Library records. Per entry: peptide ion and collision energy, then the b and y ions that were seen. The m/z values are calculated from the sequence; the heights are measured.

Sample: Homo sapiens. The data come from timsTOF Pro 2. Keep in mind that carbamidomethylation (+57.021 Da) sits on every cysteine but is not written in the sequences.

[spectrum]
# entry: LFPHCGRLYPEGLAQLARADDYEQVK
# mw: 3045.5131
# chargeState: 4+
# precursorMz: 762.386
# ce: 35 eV
* 495.2714, 981 "b4"
* 572.7897, 963 "b9++"
* 666.3457, 672 "y5"
* 685.8373, 600 "b11++"
* 718.3624, 898 "y12++"
* 753.8810, 470 "y13++"
* 781.3727, 452 "y6"
* 903.4551, 999 "y16++"
* 951.9814, 369 "y17++"
* 1033.5131, 428 "y18++"
* 1123.5378, 321 "y9"
* 1144.5720, 345 "b9"
* 1272.6262, 476 "b22++"
* 1393.6876, 262 "y24++"

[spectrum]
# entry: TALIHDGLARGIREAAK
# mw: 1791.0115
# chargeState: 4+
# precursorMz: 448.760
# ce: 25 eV
* 218.1499, 44 "y2"
* 286.1761, 170 "b3"
* 289.1870, 55 "y3"
* 326.1767, 16 "b6++"
* 354.6874, 57 "b7++"
* 372.7218, 59 "y7++"
* 399.2602, 5 "b4"
* 411.2294, 17 "b8++"
* 418.2296, 50 "y4"
* 450.7723, 21 "y8++"
* 486.2909, 51 "y9++"
* 536.3191, 35 "b5"
* 542.8329, 63 "y10++"
* 553.3093, 5 "b11++"
* 571.3436, 425 "y11++"
* 574.3307, 54 "y5"
* 609.8513, 44 "b12++"
* 628.8571, 875 "y12++"
* 651.3461, 43 "b6"
* 687.4148, 24 "y6"
* 697.3866, 999 "y13++"
* 744.4363, 67 "y7"
* 753.9286, 233 "y14++"
* 787.9417, 40 "b15++"
* 810.4706, 51 "y15++"
* 900.5374, 28 "y8"
* 971.5745, 79 "y9"
* 1084.6586, 16 "y10"
* 1256.7069, 25 "y12"

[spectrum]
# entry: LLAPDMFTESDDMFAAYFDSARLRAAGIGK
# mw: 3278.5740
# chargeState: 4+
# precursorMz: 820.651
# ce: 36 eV
* 227.1754, 432 "b2"
* 298.2125, 999 "b3"
* 374.2398, 366 "y4"
* 393.2532, 355 "y8++"
* 510.2922, 197 "b5"
* 550.3384, 617 "y11++"
* 641.3327, 424 "b6"
* 681.3860, 505 "y13++"
* 762.9177, 586 "y14++"
* 788.4011, 370 "b7"
* 798.4363, 324 "y15++"
* 833.9548, 771 "y16++"
* 889.4488, 305 "b8"
* 907.4890, 386 "y17++"
* 973.0093, 420 "y18++"
* 1018.4914, 490 "b9"
* 1030.5227, 174 "y19++"
* 1088.0363, 359 "y20++"
* 1131.5522, 436 "y21++"
* 1196.0735, 309 "y22++"
* 1220.5504, 212 "b11"
* 1246.5974, 598 "y23++"
* 1320.1316, 185 "y24++"
* 1335.5773, 166 "b12"
* 1385.6519, 251 "y25++"
* 1466.6178, 355 "b13"

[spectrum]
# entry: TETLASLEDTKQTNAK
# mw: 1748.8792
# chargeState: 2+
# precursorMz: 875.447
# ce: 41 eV
* 445.2293, 504 "b4"
* 516.2664, 669 "b5"
* 790.4418, 446 "y7"
* 1034.5112, 475 "y9"
* 1147.5953, 999 "y10"

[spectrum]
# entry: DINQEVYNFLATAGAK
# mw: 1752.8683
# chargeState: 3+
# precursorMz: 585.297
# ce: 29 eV
* 229.1183, 110 "b2"
* 275.1714, 81 "y3"
* 343.1612, 136 "b3"
* 346.2085, 57 "y4"
* 389.7265, 68 "y8++"
* 446.7480, 158 "y9++"
* 447.2562, 337 "y5"
* 471.2198, 184 "b4"
* 518.2933, 999 "y6"
* 528.2797, 118 "y10++"
* 577.8138, 117 "y11++"
* 600.2624, 264 "b5"
* 631.3774, 653 "y7"
* 699.3308, 228 "b6"
* 706.3644, 117 "y13++"
* 763.3859, 71 "y14++"
* 778.4457, 390 "y8"
* 862.3941, 81 "b7"
* 892.4887, 207 "y9"
* 976.4371, 145 "b8"
* 1055.5520, 12 "y10"
* 1123.5055, 151 "b9"
* 1154.6205, 69 "y11"
* 1283.6631, 80 "y12"